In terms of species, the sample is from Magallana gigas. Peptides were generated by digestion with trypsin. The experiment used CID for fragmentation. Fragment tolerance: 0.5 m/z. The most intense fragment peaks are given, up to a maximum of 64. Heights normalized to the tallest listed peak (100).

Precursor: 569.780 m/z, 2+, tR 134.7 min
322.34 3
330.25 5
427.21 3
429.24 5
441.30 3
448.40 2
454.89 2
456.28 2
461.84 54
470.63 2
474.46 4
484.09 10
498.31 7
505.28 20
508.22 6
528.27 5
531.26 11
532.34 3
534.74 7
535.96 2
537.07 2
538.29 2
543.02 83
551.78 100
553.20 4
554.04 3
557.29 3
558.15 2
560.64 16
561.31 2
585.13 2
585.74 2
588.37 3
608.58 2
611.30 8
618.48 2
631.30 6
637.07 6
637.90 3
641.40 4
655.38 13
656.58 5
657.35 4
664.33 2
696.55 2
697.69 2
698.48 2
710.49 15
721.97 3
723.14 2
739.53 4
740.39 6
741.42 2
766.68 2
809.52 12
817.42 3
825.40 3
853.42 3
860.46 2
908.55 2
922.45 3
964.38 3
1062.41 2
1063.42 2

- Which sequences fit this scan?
  [+42.0106]-SSPGLFDAFR [high]

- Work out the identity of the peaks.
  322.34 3 y2
330.25 5 unassigned
427.21 3 unassigned
429.24 5 unassigned
441.30 3 unassigned
448.40 2 unassigned
454.89 2 unassigned
456.28 2 unassigned
461.84 54 y8(2+)
470.63 2 unassigned
474.46 4 unassigned
484.09 10 b5
498.31 7 unassigned
505.28 20 y9(2+)
508.22 6 y4
528.27 5 unassigned
531.26 11 unassigned
532.34 3 unassigned
534.74 7 unassigned
535.96 2 unassigned
537.07 2 unassigned
538.29 2 unassigned
543.02 83 unassigned
551.78 100 unassigned
553.20 4 unassigned
554.04 3 unassigned
557.29 3 unassigned
558.15 2 unassigned
560.64 16 precursor-H2O(2+)
561.31 2 unassigned
585.13 2 unassigned
585.74 2 unassigned
588.37 3 unassigned
608.58 2 unassigned
611.30 8 unassigned
618.48 2 unassigned
631.30 6 b6
637.07 6 unassigned
637.90 3 unassigned
641.40 4 unassigned
655.38 13 y5
656.58 5 unassigned
657.35 4 unassigned
664.33 2 unassigned
696.55 2 unassigned
697.69 2 unassigned
698.48 2 unassigned
710.49 15 unassigned
721.97 3 unassigned
723.14 2 unassigned
739.53 4 unassigned
740.39 6 unassigned
741.42 2 unassigned
766.68 2 unassigned
809.52 12 unassigned
817.42 3 b8
825.40 3 y7
853.42 3 unassigned
860.46 2 unassigned
908.55 2 unassigned
922.45 3 y8
964.38 3 b9
1062.41 2 unassigned
1063.42 2 unassigned

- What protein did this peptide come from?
  Dual oxidase maturation factor 1 (A0A8W8INN9), residues 2 to 11; the same sequence is also encoded elsewhere (other genes: 5).

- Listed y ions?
  y2, y4, y5, y7, y8 and y9.

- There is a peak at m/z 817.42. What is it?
  That's b8 at m/z 817.42, in other words the first 8 residues (SSPGLFDA), charge 1+.

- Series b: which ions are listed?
  b5, b6, b8 and b9.